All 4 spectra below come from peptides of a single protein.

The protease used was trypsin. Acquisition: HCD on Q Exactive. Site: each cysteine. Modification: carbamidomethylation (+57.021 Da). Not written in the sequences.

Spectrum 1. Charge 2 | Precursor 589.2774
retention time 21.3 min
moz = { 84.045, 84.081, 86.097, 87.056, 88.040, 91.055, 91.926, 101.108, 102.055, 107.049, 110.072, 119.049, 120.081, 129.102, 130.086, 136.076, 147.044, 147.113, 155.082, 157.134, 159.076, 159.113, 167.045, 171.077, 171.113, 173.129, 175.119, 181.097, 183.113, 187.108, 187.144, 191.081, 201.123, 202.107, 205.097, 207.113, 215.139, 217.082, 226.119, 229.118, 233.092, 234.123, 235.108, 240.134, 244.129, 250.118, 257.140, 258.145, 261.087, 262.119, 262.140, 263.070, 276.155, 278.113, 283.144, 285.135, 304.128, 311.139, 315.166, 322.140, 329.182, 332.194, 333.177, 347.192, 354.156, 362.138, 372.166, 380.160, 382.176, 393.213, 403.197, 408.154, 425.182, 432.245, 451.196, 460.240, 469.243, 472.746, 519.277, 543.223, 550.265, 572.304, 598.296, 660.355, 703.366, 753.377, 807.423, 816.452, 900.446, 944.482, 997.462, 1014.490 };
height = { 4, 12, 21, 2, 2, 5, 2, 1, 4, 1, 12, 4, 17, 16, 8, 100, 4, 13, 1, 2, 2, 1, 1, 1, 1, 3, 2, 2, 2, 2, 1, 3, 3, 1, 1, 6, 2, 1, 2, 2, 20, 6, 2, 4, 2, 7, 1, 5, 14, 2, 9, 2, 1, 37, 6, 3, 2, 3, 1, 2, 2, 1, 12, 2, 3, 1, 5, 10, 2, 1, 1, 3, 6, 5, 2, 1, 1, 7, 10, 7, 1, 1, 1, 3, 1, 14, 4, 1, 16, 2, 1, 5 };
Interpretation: YNFYASVAN(deam)K
Assignment confidence: confident, 99%
Annotated peaks:
mz,ion
147.11,y1
262.14,y2
333.18,y3
432.25,y4
519.28,y5
753.38,y7
900.45,y8
1014.49,y9
278.11,b2
425.18,b3
129.10,y1-18
130.09,y1-17
244.13,y2-18
315.17,y3-18
572.30,y6-18
997.46,y9-17
261.09,b2-17
408.15,b3-17
250.12,a2
159.08,internal-AS
159.11,internal-SV-28
171.11,internal-VA
187.11,internal-SV
207.11,internal-YA-28
234.12,internal-NF-28
235.11,internal-YA
240.13,internal-ASV-18
258.15,internal-ASV
262.12,internal-NF
283.14,internal-FY-28
304.13,internal-YAS-18
311.14,internal-FY
322.14,internal-YAS
329.18,internal-ASVA
382.18,internal-FYA
84.08,Imm-K-17
87.06,Imm-N
101.11,Imm-K
120.08,Imm-F
136.08,Imm-Y

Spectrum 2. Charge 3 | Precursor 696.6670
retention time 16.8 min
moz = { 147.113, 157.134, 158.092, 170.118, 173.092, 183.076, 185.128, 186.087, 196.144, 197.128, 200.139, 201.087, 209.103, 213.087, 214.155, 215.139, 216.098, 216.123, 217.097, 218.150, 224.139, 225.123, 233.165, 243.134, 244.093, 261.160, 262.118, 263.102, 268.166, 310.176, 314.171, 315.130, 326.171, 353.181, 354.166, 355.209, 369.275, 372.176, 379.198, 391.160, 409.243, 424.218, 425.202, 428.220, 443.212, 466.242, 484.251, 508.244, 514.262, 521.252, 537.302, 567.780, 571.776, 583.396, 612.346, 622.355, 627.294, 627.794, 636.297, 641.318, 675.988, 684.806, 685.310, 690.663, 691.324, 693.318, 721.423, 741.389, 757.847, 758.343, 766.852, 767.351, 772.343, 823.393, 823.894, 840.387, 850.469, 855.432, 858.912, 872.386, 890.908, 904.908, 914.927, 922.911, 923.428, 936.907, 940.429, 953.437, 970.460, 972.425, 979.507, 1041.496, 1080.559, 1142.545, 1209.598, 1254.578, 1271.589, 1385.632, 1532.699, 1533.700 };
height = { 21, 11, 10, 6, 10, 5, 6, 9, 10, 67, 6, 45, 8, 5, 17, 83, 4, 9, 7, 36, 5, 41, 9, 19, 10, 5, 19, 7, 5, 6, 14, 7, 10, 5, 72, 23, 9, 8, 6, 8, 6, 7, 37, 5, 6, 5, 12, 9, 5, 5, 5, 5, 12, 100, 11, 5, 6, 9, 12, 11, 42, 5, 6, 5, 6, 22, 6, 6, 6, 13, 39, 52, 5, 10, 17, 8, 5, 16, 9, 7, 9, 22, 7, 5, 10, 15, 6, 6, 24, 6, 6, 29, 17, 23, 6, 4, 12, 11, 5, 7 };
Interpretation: Q(deam)IEAIFNETADNEKEHAK
Assignment confidence: confident, 98%
Annotated peaks:
mz,ion
147.11,y1
218.15,y2
355.21,y3
484.25,y4
612.35,y5
741.39,y6
855.43,y7
428.22,y7^2
970.46,y8
1041.50,y9
521.25,y9^2
1142.55,y10
571.78,y10^2
1271.59,y11
636.30,y11^2
1385.63,y12
693.32,y12^2
1532.70,y13
766.85,y13^2
823.39,y14^2
858.91,y15^2
923.43,y16^2
243.13,b2
372.18,b3
443.21,b4
200.14,y2-18
466.24,y4-18
953.44,y8-17
627.29,y11-18^2
684.81,y12-17^2
757.85,y13-18^2
758.34,y13-17^2
914.93,y16-17^2
225.12,b2-18
354.17,b3-18
425.20,b4-18
215.14,a2
690.66,prec-18^3
157.13,internal-AI-28
173.09,internal-TA
183.08,internal-EA-18
185.13,internal-AI
201.09,internal-EA
209.10,internal-HA
216.10,internal-NE-28
233.17,internal-IF-28
244.09,internal-NE
261.16,internal-IF
262.12,internal-FN
314.17,internal-IEA
391.16,internal-FNE
685.31,y12-17^2 M+1
767.35,y13^2 M+1
823.89,y14^2 M+1
1533.70,y13 M+1

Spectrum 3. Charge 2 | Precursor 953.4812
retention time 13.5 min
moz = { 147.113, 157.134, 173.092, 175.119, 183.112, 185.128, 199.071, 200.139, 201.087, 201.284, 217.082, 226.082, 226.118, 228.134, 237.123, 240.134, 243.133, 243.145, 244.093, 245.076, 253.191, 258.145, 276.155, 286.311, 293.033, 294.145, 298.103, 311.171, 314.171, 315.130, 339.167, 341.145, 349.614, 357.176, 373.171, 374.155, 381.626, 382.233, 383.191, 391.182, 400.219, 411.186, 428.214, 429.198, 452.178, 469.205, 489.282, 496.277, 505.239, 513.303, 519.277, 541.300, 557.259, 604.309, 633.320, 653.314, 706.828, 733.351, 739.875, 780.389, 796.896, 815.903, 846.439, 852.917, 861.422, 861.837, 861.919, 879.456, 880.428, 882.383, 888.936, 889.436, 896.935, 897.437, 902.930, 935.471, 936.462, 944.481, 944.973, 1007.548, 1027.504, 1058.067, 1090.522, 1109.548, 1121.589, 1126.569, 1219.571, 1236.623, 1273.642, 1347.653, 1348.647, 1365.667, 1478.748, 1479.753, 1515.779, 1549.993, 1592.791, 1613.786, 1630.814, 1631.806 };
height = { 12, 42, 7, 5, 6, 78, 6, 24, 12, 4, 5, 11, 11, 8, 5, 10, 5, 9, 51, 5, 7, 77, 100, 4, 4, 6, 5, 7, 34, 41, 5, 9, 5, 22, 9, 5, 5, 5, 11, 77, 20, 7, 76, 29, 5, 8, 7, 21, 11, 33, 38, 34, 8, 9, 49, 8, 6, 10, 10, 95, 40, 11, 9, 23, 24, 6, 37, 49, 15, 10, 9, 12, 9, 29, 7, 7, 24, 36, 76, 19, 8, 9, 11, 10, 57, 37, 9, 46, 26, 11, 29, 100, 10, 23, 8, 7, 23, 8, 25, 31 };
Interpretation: LAENIEN(deam)NKVFNKDEK
Assignment confidence: probable, 90%
Lower-ranked matches: LAENIENN(deam)KVFNKDEK - unlikely, 5%
Annotated peaks for the leading candidate:
mz,ion
147.11,y1
276.16,y2
391.18,y3
519.28,y4
633.32,y5
780.39,y6
879.46,y7
1007.55,y8
1121.59,y9
1236.62,y10
1365.67,y11
1478.75,y12
739.88,y12^2
1592.79,y13
796.90,y13^2
861.42,y14^2
896.94,y15^2
185.13,b2
314.17,b3
428.21,b4
541.30,b5
1027.50,b9
1126.57,b10
1273.64,b11
1515.78,b13
1630.81,b14
815.90,b14^2
880.43,b15^2
258.15,y2-18
373.17,y3-18
374.16,y3-17
1347.65,y11-18
1348.65,y11-17
411.19,b4-17
653.31,b6-17
882.38,b8-17
1109.55,b10-17
1613.79,b14-17
157.13,a2
400.22,a4
513.30,a5
944.48,prec-18^2
944.97,prec-17^2
173.09,internal-AE-28
200.14,internal-NI-28
201.09,internal-AE
217.08,internal-EN(deam)-28
226.08,internal-EN-18
228.13,internal-NI
243.13,internal-IE
243.15,internal-NK
244.09,internal-EN
245.08,internal-EN(deam)
315.13,internal-AEN
339.17,internal-ENI-18
357.18,internal-ENI
489.28,internal-NKVF
505.24,internal-FNKD
861.92,y14^2 M+1
1631.81,b14 M+1

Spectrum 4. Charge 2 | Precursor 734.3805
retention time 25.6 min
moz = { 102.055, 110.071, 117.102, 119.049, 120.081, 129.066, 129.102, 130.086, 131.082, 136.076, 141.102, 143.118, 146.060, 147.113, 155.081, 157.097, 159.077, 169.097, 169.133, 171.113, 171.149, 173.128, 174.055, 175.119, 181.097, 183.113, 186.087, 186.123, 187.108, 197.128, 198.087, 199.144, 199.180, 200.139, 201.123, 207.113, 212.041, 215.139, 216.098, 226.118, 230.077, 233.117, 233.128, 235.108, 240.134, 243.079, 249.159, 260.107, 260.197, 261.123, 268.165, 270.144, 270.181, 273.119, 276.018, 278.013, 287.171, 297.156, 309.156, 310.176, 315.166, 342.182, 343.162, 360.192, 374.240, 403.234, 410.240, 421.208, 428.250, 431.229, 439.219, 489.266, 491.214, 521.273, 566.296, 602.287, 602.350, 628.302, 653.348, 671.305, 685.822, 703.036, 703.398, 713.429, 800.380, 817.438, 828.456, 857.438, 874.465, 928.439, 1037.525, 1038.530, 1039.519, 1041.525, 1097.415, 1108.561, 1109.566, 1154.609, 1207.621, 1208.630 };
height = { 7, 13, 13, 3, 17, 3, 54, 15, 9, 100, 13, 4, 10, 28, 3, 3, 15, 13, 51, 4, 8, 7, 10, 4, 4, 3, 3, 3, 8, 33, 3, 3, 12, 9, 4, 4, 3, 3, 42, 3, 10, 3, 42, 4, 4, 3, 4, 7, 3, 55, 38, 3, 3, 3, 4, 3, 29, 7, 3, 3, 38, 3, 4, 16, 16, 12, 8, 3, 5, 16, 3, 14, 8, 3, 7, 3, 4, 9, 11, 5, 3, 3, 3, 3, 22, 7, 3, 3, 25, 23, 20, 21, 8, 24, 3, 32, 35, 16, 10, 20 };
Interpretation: YPVAYGNTLDNLK
Assignment confidence: confident, 99%
Annotated peaks:
mz,ion
147.11,y1
260.20,y2
374.24,y3
489.27,y4
602.35,y5
703.40,y6
817.44,y7
874.47,y8
1037.53,y9
1108.56,y10
1207.62,y11
261.12,b2
360.19,b3
431.23,b4
129.10,y1-18
130.09,y1-17
857.44,y8-17
342.18,b3-18
233.13,a2
403.23,a4
268.17,internal-PVA
273.12,internal-GNT
343.16,internal-LDN
136.08,Imm-Y
1038.53,y9 M+1
1109.57,y10 M+1

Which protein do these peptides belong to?
Rubrerythrin (Cthe_0860, A3DDR5, Acetivibrio thermocellus).

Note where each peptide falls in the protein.
YNFYASVANK (27-36), QIEAIFNETADNEKEHAK (41-58), YPVAYGNTLDNLK (82-94), LAENIENNKVFNKDEK (144-159).

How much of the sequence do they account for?
29% of the sequence (57 out of 197 residues).